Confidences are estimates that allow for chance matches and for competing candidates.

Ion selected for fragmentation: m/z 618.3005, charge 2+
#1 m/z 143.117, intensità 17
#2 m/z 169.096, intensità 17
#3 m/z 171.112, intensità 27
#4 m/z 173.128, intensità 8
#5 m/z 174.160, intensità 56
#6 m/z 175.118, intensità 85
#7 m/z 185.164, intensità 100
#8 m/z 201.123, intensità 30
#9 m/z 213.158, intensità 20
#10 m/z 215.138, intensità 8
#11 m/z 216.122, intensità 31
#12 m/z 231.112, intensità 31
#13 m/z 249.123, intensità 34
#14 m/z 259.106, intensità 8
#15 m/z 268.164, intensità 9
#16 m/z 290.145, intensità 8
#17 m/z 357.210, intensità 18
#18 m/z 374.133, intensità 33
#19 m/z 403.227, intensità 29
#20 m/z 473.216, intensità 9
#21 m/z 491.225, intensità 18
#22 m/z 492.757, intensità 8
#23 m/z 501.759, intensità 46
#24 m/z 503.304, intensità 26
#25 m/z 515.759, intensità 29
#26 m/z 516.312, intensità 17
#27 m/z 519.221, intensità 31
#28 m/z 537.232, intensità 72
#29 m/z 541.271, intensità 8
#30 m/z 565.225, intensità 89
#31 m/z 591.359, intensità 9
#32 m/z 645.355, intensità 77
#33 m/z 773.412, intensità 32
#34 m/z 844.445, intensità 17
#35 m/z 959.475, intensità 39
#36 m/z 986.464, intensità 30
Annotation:
y1 175.118
y2 290.145
y3 403.227
y4 516.312
y5 645.355
y6 773.412
y7 844.445
y8 959.475
b2-H2O 259.106
b3-H2O 374.133
a2 249.123
Putative peptide: EFDAQEIIDR 99%
Calculated monoisotopic mass: 1234.5830 Da | Precursor error: +2.8 ppm | Matched intensity: 34% | Cleavages seen: 8 of 9 | Observed mass: 1234.586 Da

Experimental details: Recorded for this sample: organism: Homo sapiens; material: dental calculus (ancient). The proteins were cleaved with trypsin. The mass spectrometer was Q Exactive HF.